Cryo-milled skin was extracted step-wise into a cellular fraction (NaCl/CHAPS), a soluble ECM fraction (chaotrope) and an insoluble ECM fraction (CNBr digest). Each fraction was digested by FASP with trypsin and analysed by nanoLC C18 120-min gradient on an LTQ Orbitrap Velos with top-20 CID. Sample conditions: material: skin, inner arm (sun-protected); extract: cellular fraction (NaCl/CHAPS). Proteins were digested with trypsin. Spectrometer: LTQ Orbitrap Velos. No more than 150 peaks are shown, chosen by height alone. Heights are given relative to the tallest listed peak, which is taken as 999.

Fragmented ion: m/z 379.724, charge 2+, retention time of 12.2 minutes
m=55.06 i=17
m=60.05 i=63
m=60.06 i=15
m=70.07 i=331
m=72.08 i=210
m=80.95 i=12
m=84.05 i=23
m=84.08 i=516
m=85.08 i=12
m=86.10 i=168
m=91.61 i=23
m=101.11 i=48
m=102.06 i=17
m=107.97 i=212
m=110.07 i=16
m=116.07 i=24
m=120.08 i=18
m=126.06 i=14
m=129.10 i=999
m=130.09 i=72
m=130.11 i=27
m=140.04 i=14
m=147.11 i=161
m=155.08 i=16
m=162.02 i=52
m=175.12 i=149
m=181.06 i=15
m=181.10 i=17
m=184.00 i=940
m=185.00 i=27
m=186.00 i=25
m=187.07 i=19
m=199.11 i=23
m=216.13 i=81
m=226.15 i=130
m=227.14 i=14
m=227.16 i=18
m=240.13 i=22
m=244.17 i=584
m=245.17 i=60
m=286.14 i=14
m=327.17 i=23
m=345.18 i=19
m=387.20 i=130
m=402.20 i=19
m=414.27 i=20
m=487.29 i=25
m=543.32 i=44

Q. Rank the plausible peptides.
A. SKEGIPK (prob. 0.98)

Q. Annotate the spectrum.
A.
mz,ion
129.10,y1-H2O+
244.17,y2+
84.08,K-NH3 immonium
70.07,P immonium
86.10,L/I immonium
147.11,y1+
226.15,y2-H2O+
216.13,b2+
130.09,y1-NH3+
60.05,a1+
245.17,y2+ iso1
101.11,K immonium
543.32,y5+
130.11,y1-H2O+ iso1
199.11,b2-NH3+
84.05,E-H2O immonium
327.17,b3-H2O+
414.27,y4+
345.18,b3+
402.20,b4+
227.16,y2-H2O+ iso1
102.06,E immonium
227.14,y2-NH3+
85.08,K-NH3 immonium iso1

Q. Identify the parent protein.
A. All-trans-retinol dehydrogenase [NAD(+)] ADH1B (ADH1B, P00325), residues 325 to 331.

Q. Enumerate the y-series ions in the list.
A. y1, y2, y4 and y5.

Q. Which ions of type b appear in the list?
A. b2, b3 and b4.